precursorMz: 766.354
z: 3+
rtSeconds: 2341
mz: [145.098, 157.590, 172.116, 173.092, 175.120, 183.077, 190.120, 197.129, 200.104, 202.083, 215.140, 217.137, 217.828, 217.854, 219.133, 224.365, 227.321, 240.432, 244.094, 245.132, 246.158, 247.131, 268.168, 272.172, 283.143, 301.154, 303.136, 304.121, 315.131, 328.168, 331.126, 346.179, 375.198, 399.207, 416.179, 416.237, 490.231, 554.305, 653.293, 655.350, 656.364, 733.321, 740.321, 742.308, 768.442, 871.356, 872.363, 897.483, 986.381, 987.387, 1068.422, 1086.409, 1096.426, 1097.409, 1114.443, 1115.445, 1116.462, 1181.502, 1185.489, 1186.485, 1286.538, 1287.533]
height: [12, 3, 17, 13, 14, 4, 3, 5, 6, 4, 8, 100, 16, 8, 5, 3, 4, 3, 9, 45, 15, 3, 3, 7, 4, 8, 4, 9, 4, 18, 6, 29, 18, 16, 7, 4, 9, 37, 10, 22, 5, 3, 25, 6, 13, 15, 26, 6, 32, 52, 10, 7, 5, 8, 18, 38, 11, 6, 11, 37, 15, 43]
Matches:
- DAEVHC(cam)DSATISNELTPANPR 0.90
Backbone bonds with an ion: 8 of 20
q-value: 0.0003
From protein: Family with sequence similarity 114 member A1 (FAM114A1, A0A3Q1NHI6)
Measured neutral mass: 2296.040 Da
Residues the ladder does not order: D1-T10, I11-S12, P17-N19
Fragment matches:
mz,ion
175.120,y1
272.172,y2
554.305,y5
655.350,y6
768.442,y7
872.363,b16(2+)
897.483,y8
1068.422,b10-H2O
1086.409,b10
1181.502,b11-H2O
1286.538,b12
Looks chimeric with: MLTAQDMSYDEAR [z=2] - b2 245.132, y2 246.158, b3 346.179, y3 375.198, y5 653.293, y6 740.321, y7 871.356, y9 1114.443, y10 1185.489

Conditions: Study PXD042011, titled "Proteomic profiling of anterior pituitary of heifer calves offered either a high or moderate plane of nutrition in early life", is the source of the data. Source organism: Bos taurus. Sample conditions: material: anterior pituitary; time: 21 weeks of age. Digested with trypsin. Acquisition details: instrument Q Exactive HF, fragmentation HCD.